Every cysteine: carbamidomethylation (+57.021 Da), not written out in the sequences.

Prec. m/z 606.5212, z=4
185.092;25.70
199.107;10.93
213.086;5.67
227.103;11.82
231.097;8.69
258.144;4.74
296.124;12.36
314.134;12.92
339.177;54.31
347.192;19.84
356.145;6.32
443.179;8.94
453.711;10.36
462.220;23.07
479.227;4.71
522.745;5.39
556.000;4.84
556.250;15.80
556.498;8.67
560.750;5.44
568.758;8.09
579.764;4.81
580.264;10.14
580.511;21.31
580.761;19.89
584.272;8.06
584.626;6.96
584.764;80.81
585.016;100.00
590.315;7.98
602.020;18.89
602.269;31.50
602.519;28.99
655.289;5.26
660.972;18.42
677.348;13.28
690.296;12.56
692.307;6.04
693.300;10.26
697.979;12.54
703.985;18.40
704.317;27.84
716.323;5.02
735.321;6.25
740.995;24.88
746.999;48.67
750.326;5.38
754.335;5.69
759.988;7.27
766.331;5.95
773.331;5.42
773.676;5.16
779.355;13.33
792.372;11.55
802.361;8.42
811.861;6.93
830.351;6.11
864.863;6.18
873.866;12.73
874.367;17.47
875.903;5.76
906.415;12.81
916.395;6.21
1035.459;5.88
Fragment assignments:
347.19: y3 +AEK
462.22: y4 +D
590.32: y5 +K
677.35: y6 +S
339.18: y6 2+
792.37: y7 +D
906.42: y8 +N
453.71: y8 2+
1035.46: y9 +E
568.76: y10 2+ +T
690.30: y12 2+ +NE
811.86: y14 2+ +DK
875.90: y15 2+ +K
584.27: y15 3+
660.97: y17 3+ +TE
703.99: y18 3+ +E
747.00: y19 3+ +E
779.36: y20 3+ +P
584.76: y20 4+
185.09: b2 +SP
314.13: b3 +E
443.18: b4 +E
916.40: b8
522.75: b9 2+ +K
579.76: b10 2+ +N
873.87: b15 2+
258.14: y2-H2O
296.12: b3-H2O
750.33: b13-H2O 2+
864.86: b15-H2O 2+
602.02: precursor-H2O 4+
602.27: precursor-NH3 4+
199.11: internal PE-CO
213.09: internal ET-H2O
227.10: internal PE
231.10: internal ET
356.15: internal PEE
585.02: y20 4+ iso1
602.52: precursor-NH3 4+ iso1
704.32: y18 3+ iso1
874.37: b15 2+ iso1
Best match: SPEETEKDKNETENDSKDAEK
Confidence: near certain, 99%
Modifications: none; Elemental formula: C96H155N27O46; Bonds covered: 17 of 20; Observed mass: 2422.056 Da; Order not shown by the fragments: T5-E6, A19-K21

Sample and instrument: Sample from Homo sapiens. Conditions of this sample: material: peripheral blood mononuclear cell nuclear extract; treatment: none (nuclear proteome); extract: nuclear extract, FASP digest; method: label-free, SAX fractionation; fraction: SAX pH 4. The proteins had been digested by trypsin. Fragmentation | HCD.